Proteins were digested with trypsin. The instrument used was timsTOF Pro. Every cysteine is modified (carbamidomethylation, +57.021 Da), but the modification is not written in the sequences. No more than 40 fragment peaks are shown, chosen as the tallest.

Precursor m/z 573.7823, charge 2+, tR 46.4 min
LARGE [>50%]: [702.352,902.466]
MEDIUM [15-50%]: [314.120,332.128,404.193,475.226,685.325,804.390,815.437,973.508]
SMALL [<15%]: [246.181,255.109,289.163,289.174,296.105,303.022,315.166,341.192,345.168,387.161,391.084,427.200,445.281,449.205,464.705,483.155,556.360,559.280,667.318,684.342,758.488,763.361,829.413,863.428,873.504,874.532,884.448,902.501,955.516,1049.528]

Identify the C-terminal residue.
Arginine, i.e. R.

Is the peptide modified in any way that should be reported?
Yes, this peptide has acetylation on the N-terminus.

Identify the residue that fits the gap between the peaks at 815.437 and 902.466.
It works out to 87.029, which fits serine (S) (residue mass 87.032).

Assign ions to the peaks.
y3 289.163
y4 404.193
y5 475.226
y7 702.352
y8 815.437
y9 902.466
y10 973.508
b3 332.128
y4-NH3 387.161
y7-H2O 684.342
y7-NH3 685.325
b3-H2O 314.120
b4-H2O 427.200

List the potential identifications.
[Acetyl]-MASLQVADGGR - confident

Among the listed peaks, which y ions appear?
y3, y4, y5, y7, y8, y9 and y10.

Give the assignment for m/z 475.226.
The annotation at m/z 475.226 is y5, which stands for the last 5 residues (ADGGR), charge 1+.

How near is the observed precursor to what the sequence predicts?
Computed m/z 573.7822, giving +0.1 ppm error.

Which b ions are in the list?
b3.